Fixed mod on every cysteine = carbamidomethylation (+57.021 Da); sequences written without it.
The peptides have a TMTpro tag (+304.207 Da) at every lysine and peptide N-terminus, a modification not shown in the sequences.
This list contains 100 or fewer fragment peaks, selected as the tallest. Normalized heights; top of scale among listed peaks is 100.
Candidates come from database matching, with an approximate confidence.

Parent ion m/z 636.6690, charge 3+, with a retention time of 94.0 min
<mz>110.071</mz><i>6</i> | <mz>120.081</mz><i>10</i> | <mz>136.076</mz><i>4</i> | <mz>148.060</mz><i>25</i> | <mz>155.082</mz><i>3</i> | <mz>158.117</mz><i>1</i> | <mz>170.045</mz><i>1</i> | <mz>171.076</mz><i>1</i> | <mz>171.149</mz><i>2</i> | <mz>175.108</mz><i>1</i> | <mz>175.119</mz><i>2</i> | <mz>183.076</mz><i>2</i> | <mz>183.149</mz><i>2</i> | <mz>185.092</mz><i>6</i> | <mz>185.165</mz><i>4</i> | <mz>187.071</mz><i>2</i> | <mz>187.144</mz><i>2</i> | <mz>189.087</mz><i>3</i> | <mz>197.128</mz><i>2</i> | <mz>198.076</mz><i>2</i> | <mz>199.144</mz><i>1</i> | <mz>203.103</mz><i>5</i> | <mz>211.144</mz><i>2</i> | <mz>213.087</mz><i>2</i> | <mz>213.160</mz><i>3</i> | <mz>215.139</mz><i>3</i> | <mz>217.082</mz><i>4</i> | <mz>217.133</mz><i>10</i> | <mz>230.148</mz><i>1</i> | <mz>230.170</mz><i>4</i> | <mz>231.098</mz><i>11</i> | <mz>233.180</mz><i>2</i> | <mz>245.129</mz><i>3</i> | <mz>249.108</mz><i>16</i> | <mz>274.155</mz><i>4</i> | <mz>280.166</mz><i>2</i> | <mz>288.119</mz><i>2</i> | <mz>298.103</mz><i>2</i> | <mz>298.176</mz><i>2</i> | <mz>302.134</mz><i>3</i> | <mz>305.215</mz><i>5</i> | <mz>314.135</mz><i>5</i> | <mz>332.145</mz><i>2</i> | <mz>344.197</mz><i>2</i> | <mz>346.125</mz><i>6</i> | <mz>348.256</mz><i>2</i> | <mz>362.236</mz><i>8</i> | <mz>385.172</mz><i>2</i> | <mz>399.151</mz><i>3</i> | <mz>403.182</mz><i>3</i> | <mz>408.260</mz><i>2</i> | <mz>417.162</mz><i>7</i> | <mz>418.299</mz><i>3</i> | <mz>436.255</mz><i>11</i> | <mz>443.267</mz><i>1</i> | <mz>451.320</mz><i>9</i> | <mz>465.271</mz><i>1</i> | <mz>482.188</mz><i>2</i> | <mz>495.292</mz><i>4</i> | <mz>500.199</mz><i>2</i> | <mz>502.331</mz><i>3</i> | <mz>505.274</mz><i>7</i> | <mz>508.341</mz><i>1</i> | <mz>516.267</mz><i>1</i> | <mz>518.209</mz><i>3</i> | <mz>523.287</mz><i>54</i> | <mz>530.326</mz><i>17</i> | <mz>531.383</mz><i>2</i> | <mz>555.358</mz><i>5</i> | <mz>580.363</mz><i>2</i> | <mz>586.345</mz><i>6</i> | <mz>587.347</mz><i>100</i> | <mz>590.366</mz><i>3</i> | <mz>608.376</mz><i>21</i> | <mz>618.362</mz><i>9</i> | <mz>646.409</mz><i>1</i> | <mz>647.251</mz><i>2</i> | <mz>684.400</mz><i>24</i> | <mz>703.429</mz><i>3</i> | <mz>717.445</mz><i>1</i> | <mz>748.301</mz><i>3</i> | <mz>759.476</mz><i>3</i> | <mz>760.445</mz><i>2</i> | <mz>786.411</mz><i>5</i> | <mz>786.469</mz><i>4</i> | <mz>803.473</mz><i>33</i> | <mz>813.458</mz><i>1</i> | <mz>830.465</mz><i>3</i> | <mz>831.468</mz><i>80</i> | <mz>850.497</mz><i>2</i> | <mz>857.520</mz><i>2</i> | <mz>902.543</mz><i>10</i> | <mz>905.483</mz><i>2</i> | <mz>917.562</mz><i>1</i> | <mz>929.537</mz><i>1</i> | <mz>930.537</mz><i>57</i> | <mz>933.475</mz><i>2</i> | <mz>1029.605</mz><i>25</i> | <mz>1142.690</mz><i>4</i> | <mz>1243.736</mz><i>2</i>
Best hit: GPAGPFVVITTEADTE
Confidence: 99%
Calculated monoisotopic mass: 1906.9849 Da
Source protein: Dopamine beta-hydroxylase (Dbh, G3V9S4)
Position in protein: 606-621
Precursor neutral mass: 1906.985 Da
Labelled peaks:
m/z 148.06: y1
m/z 249.11: y2
m/z 362.24: b1
m/z 530.33: b3
m/z 587.35: b4
m/z 684.40: b5
m/z 831.47: b6
m/z 930.54: b7
m/z 1029.61: b8
m/z 1142.69: b9
m/z 1243.74: b10
m/z 231.10: y2-H2O
m/z 346.13: y3-H2O
m/z 417.16: y4-H2O
m/z 647.25: y6-H2O
m/z 748.30: y7-H2O
m/z 813.46: b6-H2O
m/z 502.33: a3
m/z 803.47: a6
m/z 902.54: a7
m/z 155.08: internal GP
m/z 171.15: internal VV-CO
m/z 175.11: internal TT-CO
m/z 185.09: internal TT-H2O
m/z 185.17: internal VI-CO
m/z 187.07: internal AD
m/z 187.14: internal IT-CO
m/z 189.09: internal DT-CO
m/z 197.13: internal IT-H2O
m/z 199.14: internal VV
m/z 203.10: internal TT
m/z 213.16: internal VI
m/z 215.14: internal IT
m/z 217.08: internal DT
m/z 217.13: internal PF-CO
m/z 245.13: internal PF
m/z 288.12: internal ADT
m/z 302.13: internal TEA
m/z 314.14: internal TTE-H2O
m/z 332.15: internal TTE
m/z 344.20: internal PFV
m/z 403.18: internal TTEA
m/z 443.27: internal PFVV
m/z 120.08: Imm-F
m/z 305.22: whole tag

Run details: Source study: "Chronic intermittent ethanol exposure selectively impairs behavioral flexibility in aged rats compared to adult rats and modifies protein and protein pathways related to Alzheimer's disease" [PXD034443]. Sample: Rattus norvegicus. The peptides come from proteins digested with trypsin. The experiment used Q Exactive HF as its mass spectrometer.